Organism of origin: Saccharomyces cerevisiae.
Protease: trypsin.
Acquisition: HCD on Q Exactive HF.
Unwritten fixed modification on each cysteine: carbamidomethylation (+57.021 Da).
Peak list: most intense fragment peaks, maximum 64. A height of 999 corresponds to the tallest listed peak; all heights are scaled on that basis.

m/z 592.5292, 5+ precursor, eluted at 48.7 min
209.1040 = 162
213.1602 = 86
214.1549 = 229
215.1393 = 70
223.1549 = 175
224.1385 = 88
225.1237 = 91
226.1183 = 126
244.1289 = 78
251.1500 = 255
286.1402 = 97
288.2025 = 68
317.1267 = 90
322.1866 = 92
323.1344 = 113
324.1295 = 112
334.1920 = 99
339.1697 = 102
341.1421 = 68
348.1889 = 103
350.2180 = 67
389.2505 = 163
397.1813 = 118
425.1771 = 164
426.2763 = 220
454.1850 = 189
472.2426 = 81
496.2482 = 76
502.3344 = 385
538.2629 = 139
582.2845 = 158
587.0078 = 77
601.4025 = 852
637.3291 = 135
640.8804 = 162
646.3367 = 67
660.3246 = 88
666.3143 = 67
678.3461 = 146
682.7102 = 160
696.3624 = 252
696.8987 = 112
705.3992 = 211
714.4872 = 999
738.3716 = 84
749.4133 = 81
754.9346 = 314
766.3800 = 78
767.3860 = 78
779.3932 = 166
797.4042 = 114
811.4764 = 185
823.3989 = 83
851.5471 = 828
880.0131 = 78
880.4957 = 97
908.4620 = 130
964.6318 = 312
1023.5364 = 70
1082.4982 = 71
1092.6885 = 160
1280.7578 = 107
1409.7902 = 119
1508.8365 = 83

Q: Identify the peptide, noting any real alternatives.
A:
- QIDDKLTVTDAHLVEGMQLHLVLTLR 99%

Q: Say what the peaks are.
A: internal AH (209.1040); internal LV (213.1602); a2 (214.1549); internal LT (215.1393); internal HL-CO (223.1549); b2-H2O (224.1385); b2-NH3 (225.1237); internal DK (244.1289); internal HL (251.1500); internal VEG (286.1402); y2 (288.2025); internal GMQ (317.1267); internal AHL (322.1866); internal DAH (324.1295); b3-H2O (339.1697); b6-H2O(2+) (348.1889); internal HLV (350.2180); y3 (389.2505); internal TDAH (425.1771); y7(2+) (426.2763); internal IDDK (472.2426); y4 (502.3344); b5-H2O (582.2845); y15(3+) (587.0078); y5 (601.4025); y11(2+) (640.8804); y18(3+) (682.7102); b6-NH3 (696.3624); y12(2+) (705.3992); y6 (714.4872); y20(3+) (749.4133); y13(2+) (754.9346); b7-NH3 (797.4042); y14(2+) (811.4764); y7 (851.5471); y15(2+) (880.0131); y8 (964.6318); y9 (1092.6885); y11 (1280.7578); y12 (1409.7902)

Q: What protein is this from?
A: NEDD8-like protein RUB1 (RUB1, Q03919), residues 49 to 74.